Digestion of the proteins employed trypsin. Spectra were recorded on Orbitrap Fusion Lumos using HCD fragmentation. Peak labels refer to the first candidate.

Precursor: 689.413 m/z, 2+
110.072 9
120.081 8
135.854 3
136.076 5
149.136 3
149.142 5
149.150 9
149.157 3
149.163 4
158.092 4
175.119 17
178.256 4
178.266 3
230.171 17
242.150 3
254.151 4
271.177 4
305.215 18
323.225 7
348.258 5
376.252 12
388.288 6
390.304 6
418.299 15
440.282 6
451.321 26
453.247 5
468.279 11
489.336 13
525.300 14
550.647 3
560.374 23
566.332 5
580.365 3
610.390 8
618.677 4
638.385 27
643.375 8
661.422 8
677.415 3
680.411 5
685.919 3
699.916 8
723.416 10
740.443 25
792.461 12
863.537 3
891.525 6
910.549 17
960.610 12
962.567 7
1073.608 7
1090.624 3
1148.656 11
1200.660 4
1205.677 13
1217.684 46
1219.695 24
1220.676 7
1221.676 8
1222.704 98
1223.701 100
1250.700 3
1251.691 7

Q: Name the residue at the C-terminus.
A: Arginine, written R.

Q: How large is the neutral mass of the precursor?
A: Multiplying (m/z − 1.00728) by 2 gives a neutral mass of 1376.811 Da.

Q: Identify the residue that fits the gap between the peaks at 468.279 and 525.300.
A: Measured gap 57.021 versus residue mass 57.021: a match to glycine (G).

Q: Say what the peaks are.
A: y1 at 175.119, y7 at 740.443, y9 at 910.549, b1 at 468.279, b2 at 525.300, b3 at 638.385, b5 at 792.461, b6 at 891.525, b7 at 962.567, b8 at 1090.624, y1-NH3 at 158.092, y2-NH3 at 271.177, y7-NH3 at 723.416, a1 at 440.282, a3 at 610.390, a6 at 863.537, prec-H2O²⁺ at 680.411, int(PGV) at 254.151, int(PGVAQ) at 453.247, int(PGVAQL) at 566.332, imm Y at 136.076, intact tag at 305.215

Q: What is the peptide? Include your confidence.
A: (tmtpro)-YGLPGVAQLR
ID confidence: 99%